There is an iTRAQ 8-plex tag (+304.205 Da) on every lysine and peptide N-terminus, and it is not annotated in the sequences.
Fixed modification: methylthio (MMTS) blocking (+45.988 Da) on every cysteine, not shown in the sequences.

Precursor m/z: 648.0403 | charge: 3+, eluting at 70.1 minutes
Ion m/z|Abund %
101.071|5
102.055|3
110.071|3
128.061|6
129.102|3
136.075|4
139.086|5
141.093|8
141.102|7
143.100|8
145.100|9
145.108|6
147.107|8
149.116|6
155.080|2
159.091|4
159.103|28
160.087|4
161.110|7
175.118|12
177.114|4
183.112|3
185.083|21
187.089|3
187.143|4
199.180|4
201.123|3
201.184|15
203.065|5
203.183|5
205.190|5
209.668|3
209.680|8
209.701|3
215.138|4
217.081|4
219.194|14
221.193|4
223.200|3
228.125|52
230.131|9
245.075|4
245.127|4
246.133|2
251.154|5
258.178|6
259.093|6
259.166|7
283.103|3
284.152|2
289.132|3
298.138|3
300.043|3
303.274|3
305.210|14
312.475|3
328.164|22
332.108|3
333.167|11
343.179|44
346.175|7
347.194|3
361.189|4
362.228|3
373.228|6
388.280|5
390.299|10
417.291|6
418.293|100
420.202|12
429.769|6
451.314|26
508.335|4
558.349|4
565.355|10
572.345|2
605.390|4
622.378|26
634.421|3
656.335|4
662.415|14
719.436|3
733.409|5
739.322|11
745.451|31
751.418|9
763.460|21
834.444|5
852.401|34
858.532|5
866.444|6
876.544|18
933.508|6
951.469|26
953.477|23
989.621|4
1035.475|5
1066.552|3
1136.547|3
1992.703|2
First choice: LPFTLLSDEGNK, 99%
Calculated mass: 1941.1033 Da | Error: -2.2 ppm | Share of listed intensity explained: 38% | Backbone bonds with an ion: 10 of 11 | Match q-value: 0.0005 | Protein: Peroxiredoxin Q, chloroplastic (PRX1, Q5S1S6) | Order taken from the database: P2-F3
Annotation: 451.314: y1, 565.355: y2, 622.378: y3, 751.418: y4, 866.444: y5, 953.477: y6, 1066.552: y7, 418.293: b1, 662.415: b3, 763.460: b4, 876.544: b5, 989.621: b6, 733.409: y4-H2O, 745.451: b4-H2O, 858.532: b5-H2O, 390.299: a1, 634.421: a3, 328.164: int PFT-H2O, 332.108: int SDE, 346.175: int PFT, 102.055: immonium E, 305.210: tag ion

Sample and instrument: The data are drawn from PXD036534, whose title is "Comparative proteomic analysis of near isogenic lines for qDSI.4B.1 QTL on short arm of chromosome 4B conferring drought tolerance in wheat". Sampled organism(s): Triticum aestivum. Sample details: strain: near-isogenic line pair qDSI.4B.1-8; material: flag leaf; time: 7 days after anthesis; fraction: 8. For digestion, trypsin was used. Instrument for these spectra: Q Exactive HF.